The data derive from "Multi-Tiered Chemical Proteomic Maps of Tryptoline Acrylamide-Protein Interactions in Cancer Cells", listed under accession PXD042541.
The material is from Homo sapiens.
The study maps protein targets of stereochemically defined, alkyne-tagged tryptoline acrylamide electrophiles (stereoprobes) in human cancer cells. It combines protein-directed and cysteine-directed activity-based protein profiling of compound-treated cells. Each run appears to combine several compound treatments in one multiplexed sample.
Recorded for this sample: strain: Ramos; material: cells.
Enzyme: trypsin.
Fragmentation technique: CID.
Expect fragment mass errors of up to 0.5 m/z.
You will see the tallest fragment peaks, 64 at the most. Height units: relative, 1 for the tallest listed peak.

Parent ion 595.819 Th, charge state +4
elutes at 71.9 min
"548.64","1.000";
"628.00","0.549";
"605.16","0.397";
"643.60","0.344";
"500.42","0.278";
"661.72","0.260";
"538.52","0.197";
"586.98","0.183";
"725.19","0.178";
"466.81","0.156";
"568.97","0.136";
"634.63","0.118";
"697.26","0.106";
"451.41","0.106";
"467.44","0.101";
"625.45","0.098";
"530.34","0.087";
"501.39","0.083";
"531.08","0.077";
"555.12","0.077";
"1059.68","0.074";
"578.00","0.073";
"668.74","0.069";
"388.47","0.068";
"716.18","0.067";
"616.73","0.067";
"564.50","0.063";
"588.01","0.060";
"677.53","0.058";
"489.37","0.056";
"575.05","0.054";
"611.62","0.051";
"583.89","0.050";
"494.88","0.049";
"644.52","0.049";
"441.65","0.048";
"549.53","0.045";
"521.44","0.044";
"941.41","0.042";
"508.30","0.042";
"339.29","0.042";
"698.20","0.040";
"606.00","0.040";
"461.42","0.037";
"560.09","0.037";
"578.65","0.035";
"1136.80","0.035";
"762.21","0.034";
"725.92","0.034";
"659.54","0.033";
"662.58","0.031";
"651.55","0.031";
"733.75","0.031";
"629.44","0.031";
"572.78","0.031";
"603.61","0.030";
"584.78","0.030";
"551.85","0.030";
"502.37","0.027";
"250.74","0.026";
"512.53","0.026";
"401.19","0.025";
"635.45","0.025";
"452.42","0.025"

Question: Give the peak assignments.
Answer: 500.42 (y4), 466.81 (y5 2+), 548.64 (y6 2+), 605.16 (y7 2+), 661.72 (y8 2+), 697.26 (y9 2+), 494.88 (b9 2+), 530.34 (b10 2+), 586.98 (b11 2+), 643.60 (b12 2+), 725.19 (b13 2+), 628.00 (b14 3+), 634.63 (b12-H2O 2+), 501.39 (y4 iso1)

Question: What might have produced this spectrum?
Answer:
- DSHTSVTMEALLYK(+304.21)PIDR (99%)

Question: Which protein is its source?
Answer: Active breakpoint cluster region-related protein (ABR, Q12979), residues 225 to 242.

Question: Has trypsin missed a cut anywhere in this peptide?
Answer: No, none.

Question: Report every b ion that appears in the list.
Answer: b9, b10, b11, b12, b13 and b14.

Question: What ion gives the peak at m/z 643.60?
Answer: What appears at m/z 643.60 is b12 2+, namely the first 12 residues (DSHTSVTMEALL), charge 2+.